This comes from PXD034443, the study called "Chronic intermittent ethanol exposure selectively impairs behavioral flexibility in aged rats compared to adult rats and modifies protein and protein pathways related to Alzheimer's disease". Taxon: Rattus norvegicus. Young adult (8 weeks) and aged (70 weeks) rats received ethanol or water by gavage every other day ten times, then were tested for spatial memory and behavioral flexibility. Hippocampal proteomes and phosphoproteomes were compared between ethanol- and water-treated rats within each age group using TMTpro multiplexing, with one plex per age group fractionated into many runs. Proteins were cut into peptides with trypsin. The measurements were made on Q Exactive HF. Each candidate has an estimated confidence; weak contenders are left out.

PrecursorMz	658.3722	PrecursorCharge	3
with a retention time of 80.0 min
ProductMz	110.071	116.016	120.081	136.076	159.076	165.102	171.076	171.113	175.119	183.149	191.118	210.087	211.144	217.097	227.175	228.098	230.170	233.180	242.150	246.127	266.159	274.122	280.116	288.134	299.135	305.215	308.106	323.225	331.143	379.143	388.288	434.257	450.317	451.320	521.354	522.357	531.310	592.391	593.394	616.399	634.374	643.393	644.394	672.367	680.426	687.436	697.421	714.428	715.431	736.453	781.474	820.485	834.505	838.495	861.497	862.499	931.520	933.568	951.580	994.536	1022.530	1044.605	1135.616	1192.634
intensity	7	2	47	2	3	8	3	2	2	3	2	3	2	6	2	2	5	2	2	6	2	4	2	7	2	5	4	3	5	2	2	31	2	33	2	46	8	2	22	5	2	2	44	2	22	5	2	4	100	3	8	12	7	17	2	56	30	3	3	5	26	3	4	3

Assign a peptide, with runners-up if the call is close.
1. [+304.2071]-EPLAFC[+57.0215]LGTSAAK[+304.2071]: 99%

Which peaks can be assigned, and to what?
y1 at 451.320; y2 at 522.357; y3 at 593.394; y4 at 680.426; y5 at 781.474; y6 at 838.495; y7 at 951.580; b1 at 434.257; b2 at 531.310; b3 at 644.394; b4 at 715.431; b5 at 862.499; b6 at 1022.530; b7 at 1135.616; b8 at 1192.634; y6-H2O at 820.485; y7-H2O at 933.568; b4-H2O at 697.421; a3 at 616.399; a4 at 687.436; a5 at 834.505; a6 at 994.536; internal-GT at 159.076; internal-LG at 171.113; internal-PL-CO at 183.149; internal-PL at 211.144; internal-C[+57.0215]L-CO at 246.127; internal-C[+57.0215]L at 274.122; internal-FC[+57.0215] at 308.106; internal-C[+57.0215]LG at 331.143; internal-AFC[+57.0215] at 379.143; immonium F at 120.081; tag ion at 305.215

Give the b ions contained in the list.
b1, b2, b3, b4, b5, b6, b7 and b8.